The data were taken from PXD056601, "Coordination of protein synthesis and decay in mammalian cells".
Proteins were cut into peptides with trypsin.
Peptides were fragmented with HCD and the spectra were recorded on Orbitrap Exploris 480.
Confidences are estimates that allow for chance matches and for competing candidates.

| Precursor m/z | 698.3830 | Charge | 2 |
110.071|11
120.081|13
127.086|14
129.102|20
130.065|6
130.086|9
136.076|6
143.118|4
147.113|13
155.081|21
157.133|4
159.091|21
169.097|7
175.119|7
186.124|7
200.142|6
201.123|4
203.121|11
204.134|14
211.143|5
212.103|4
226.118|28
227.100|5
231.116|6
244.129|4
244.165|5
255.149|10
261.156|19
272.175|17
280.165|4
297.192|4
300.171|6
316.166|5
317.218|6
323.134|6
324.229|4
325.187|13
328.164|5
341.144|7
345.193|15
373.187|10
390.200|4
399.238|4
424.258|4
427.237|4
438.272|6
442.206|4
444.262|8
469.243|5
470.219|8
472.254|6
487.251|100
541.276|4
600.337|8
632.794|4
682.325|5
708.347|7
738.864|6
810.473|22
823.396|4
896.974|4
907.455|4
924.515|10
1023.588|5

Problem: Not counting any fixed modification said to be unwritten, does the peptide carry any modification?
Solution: Negative.

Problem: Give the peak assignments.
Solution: 147.113 [y1 +K]; 261.156 [y2 +N]; 390.200 [y3 +E]; 487.251 [y4 +P]; 600.337 [y5 +I]; 810.473 [y7 +PL]; 924.515 [y8 +N]; 1023.588 [y9 +V]; 155.081 [b2 +GP]; 226.118 [b3 +A]; 373.187 [b4 +F]; 472.254 [b5 +V]; 129.102 [y1-H2O]; 130.086 [y1-NH3]; 244.129 [y2-NH3]; 469.243 [y4-H2O]; 127.086 [a2]; 345.193 [a4]; 444.262 [a5]; 169.097 [int. PA]; 211.143 [int. PL]; 212.103 [int. NP]; 316.166 [int. PAF]; 323.134 [int. PEN-H2O]; 324.229 [int. PLI]; 325.187 [int. NPL]; 341.144 [int. PEN]; 424.258 [int. VNPL]; 438.272 [int. NPLI]; 120.081 [immonium F]

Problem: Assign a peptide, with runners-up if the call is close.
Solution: GPAFVNPLIPENK, probability 0.99

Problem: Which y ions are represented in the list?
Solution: y1, y2, y3, y4, y5, y7, y8 and y9.